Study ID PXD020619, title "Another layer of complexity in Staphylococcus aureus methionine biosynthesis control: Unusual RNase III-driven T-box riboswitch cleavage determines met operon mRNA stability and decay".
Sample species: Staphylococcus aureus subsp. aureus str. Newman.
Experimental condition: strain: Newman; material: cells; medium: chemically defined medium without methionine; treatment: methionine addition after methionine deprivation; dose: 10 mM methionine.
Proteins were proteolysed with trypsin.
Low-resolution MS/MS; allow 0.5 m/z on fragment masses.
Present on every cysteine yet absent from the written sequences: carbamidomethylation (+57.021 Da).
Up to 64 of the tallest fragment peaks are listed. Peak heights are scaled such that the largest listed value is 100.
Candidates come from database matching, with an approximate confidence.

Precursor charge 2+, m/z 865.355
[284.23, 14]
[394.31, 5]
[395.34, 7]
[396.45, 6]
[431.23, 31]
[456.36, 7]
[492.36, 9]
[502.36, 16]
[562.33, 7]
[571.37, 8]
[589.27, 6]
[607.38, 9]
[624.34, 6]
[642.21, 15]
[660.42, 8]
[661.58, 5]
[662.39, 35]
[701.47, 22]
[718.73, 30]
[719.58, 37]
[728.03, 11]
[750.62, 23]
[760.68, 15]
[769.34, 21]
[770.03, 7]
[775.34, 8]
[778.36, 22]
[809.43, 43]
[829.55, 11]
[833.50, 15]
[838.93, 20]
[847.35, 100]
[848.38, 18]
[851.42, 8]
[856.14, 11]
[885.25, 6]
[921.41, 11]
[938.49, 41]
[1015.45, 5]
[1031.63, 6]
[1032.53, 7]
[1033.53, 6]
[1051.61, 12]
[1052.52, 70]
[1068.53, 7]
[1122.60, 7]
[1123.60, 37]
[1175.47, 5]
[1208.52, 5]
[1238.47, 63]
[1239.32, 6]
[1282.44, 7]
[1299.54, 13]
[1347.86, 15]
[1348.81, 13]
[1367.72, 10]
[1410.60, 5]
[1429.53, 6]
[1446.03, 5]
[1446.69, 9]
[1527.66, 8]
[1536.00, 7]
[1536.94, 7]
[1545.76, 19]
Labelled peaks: y2 +VR(+10) (284.23), y3 +F (431.23), y4 +A (502.36), y5 +C (662.39), y6 +M(ox) (809.43), y7 +E (938.49), y8 +N (1052.52), y9 +A (1123.60), y9++ (562.33), y10 +D (1238.47), y11 +E (1367.72), y12++ +S (728.03), y13++ +T (778.36), b5 (492.36), b6 +D (607.38), b9 +ANE (921.41), b10 +M(ox) (1068.53), b12 +CA (1299.54), b13 +F (1446.69), b14 +V (1545.76), y13-H2O++ (769.34), b6-H2O (589.27), b7-H2O (660.42), b8-NH3 (775.34), b12-NH3 (1282.44), b13-NH3 (1429.53), b14-H2O (1527.66), y10 M+1 (1239.32)
Peptide matches: {"SSTSEDANEM(ox)CAFVR(+10)": "high"}
PTMs: oxidation on M10 and a heavy SILAC label on R15
Chemical formula: C61[13C]6H106N16[15N]4O29S2
Calculated mass: 1728.6959 Da
Share of listed intensity explained: 53%
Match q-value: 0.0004
Protein: Triosephosphate isomerase (tpiA, A6QF83)
Protein positions: 179-193
Organism: Staphylococcus aureus
Neutral mass: 1728.695 Da
Stretches of unproven order: none